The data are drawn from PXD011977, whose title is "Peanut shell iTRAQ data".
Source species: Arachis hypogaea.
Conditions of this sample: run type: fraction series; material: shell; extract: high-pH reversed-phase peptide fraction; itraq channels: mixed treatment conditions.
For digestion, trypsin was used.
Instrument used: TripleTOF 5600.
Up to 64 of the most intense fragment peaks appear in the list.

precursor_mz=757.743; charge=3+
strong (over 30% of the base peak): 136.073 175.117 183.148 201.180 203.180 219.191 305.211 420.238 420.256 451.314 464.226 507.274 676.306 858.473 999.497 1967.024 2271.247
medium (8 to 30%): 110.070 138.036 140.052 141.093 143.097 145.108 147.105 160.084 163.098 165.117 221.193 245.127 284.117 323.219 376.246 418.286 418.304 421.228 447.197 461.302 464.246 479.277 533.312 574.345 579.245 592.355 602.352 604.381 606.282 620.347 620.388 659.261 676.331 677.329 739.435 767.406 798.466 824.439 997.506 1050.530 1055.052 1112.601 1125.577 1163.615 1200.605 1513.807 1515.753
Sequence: [iTRAQ8plex]-DSLFGPEIK[iTRAQ8plex]PDAMSR, 0.99
Formula: C86[13C]14H163N25[15N]2O30S; Theoretical neutral mass: 2270.2190 Da; Bond coverage: 11 of 14; Residues the ladder does not order: P6-E7, A12-S14
Peak annotations:
m/z 420.24: b1
m/z 464.23: y4
m/z 676.31: y6
m/z 507.27: b2
m/z 175.12: y1
m/z 305.21: tag ion
m/z 602.35: b3-H2O
m/z 620.35: b3
m/z 824.44: b5
m/z 592.36: a3
m/z 245.13: y2-NH3
m/z 767.41: b4
m/z 1050.53: b7
m/z 447.20: y4-NH3
m/z 1163.62: b8
m/z 479.28: a2
m/z 798.47: b9²⁺
m/z 579.25: y5